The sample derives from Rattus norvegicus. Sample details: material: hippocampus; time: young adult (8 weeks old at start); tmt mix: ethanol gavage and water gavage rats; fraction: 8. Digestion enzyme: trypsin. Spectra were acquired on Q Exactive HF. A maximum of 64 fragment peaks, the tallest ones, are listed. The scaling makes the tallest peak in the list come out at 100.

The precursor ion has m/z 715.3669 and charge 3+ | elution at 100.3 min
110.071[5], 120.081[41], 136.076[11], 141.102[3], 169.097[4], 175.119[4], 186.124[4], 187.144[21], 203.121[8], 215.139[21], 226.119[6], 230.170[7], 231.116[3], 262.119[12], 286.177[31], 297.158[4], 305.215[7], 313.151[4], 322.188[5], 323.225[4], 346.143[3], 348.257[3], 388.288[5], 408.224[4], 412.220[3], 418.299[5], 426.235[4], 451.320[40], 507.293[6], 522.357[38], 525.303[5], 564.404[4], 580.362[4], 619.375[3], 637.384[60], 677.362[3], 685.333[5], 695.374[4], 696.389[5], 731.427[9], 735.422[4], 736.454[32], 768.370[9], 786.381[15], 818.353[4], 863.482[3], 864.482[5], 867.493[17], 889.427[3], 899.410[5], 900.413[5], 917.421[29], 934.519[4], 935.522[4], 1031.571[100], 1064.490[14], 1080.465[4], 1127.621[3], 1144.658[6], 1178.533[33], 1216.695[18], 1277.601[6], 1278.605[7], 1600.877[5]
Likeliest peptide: VPQSIC(cam)TMFNVMVDAK(tmtpro)
Match probability: 99%
Modified residues: carbamidomethylation on C6 and a TMTpro tag on K16
Share of listed intensity explained: 57%
Stretches of unproven order: V1-S4
Peak labels: immonium F 120.08, internal-VM-28 203.12, internal-PQ 226.12, internal-VM 231.12, internal-FN 262.12, whole tag 305.22, internal-PQS 313.15, internal-MVD 346.14, b(4) 412.22, internal-PQSI 426.24, y(1) 451.32, b(5)-18 507.29, y(2) 522.36, b(5) 525.30, y(3)-18 619.38, y(3) 637.38, b(6) 685.33, y(4) 736.45, b(7)-18 768.37, b(7) 786.38, y(5) 867.49, a(8) 889.43, b(8)-18 899.41, b(8)-18 iso1 900.41, b(8) 917.42, b(9) 1064.49, b(10) 1178.53, b(11) 1277.60, b(11) iso1 1278.61